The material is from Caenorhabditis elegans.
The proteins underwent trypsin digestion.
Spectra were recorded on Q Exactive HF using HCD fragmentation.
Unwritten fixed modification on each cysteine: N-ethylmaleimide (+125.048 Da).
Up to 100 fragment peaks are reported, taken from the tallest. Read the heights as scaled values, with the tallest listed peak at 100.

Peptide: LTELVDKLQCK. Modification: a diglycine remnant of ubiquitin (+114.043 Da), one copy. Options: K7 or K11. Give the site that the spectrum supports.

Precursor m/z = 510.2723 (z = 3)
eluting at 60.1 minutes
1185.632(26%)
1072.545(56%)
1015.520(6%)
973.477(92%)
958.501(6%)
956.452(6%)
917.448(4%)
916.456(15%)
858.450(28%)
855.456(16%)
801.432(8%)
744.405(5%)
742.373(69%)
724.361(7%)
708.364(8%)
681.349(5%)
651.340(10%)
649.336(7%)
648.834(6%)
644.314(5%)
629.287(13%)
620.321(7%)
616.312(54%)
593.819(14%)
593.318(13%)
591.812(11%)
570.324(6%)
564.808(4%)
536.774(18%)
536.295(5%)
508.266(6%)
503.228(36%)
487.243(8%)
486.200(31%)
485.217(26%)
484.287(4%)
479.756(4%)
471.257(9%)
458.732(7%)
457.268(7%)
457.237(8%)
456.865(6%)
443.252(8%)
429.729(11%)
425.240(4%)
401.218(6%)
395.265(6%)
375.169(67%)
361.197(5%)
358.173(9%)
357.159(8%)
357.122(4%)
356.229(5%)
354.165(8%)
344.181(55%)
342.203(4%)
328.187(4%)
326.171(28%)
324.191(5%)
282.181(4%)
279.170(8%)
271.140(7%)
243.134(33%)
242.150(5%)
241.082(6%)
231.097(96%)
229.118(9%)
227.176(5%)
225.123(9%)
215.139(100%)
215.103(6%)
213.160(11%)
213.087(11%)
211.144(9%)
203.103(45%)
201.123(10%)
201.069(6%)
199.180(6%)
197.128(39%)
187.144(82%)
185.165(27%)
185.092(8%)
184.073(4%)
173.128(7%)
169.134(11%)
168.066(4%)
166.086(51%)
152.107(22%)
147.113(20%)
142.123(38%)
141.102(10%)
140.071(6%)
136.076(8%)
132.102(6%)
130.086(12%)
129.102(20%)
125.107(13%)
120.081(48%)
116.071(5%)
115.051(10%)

The modification lies on K7, hence LTELVDK[GG]LQCK. Putting the modification on K7 matches y2 at 375.169, y3 at 503.228 and y4 at 616.312; putting it on K11 does not.

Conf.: 0.99
Ions assigned:
- 129.102: y1-H2O
- 130.086: y1-NH3
- 147.113: y1
- 185.165: internal LV-CO
- 187.144: a2
- 197.128: b2-H2O
- 203.103: internal TE-CO
- 213.087: internal TE-H2O
- 213.160: internal LV
- 215.103: internal VD
- 215.139: b2
- 225.123: internal EL-H2O
- 231.097: internal TE
- 242.150: internal LQ
- 243.134: internal EL
- 324.191: internal ELV-H2O
- 326.171: b3-H2O
- 328.187: internal LVD
- 342.203: internal ELV
- 344.181: b3
- 356.229: internal K[GG]L
- 357.122: internal QC
- 357.159: y2-H2O
- 358.173: internal DK[GG]
- 375.169: y2
- 429.729: y5++
- 443.252: internal TELV
- 457.237: internal VDK[GG]
- 457.268: b4
- 471.257: internal DK[GG]L
- 484.287: internal K[GG]LQ
- 485.217: y3-H2O
- 486.200: y3-NH3
- 487.243: y6++
- 503.228: y3
- 536.774: y7++
- 570.324: internal LVDK[GG]
- 593.318: y8++
- 593.819: y8++ isotope
- 616.312: y4
- 648.834: y9-H2O++
- 649.336: y9-H2O++ isotope
- 708.364: y10++
- 858.450: y5
- 956.452: y6-NH3
- 973.477: y6
- 1072.545: y7
- 1185.632: y8